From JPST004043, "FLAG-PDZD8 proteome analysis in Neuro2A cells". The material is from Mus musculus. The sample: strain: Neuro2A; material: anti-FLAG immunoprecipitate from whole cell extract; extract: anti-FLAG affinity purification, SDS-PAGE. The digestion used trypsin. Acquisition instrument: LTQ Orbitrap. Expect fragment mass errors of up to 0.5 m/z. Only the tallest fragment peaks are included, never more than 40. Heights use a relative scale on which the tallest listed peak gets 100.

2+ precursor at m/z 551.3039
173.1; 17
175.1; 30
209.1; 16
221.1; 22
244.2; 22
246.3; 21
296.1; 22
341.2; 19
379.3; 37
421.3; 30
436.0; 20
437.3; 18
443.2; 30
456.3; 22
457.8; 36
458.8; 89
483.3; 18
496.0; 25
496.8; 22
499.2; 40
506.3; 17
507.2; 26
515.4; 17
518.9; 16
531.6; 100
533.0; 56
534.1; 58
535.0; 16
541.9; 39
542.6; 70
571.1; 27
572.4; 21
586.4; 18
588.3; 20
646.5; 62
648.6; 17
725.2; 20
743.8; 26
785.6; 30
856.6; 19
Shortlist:
#1 [Carbamidomethyl]-ELRDTALAR (prob. 60%)
Peak labels: 531.6 y_5, 458.8 y_8++, 542.6 p-H2O++, 646.5 y_6, 175.1 y_1, 785.6 y_7-NH3, 456.3 b_3, 246.3 y_2, 856.6 b_7